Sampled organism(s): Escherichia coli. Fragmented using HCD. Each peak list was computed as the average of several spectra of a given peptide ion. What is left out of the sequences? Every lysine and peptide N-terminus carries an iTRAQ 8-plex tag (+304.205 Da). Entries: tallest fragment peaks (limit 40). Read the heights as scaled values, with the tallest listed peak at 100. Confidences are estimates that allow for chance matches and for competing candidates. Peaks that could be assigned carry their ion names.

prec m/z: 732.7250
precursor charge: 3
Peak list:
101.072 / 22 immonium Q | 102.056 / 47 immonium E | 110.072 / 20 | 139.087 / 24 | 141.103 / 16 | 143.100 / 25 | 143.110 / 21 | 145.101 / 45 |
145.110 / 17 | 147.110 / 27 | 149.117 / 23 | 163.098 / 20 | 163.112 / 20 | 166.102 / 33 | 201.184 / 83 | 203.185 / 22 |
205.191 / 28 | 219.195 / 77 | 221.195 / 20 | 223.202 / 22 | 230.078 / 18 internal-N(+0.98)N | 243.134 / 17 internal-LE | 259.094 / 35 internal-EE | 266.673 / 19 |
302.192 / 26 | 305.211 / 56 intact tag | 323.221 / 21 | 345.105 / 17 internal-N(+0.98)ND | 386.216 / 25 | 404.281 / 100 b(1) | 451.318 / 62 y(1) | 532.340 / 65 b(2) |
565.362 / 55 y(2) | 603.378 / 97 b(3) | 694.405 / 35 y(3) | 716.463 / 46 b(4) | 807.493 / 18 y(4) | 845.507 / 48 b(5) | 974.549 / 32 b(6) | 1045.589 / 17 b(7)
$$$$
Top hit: VQALEEAN(+0.98)NDLENK (confidence 0.50); or VQALEEANN(+0.98)DLENK (confidence 0.50)
The fragments leave the site open.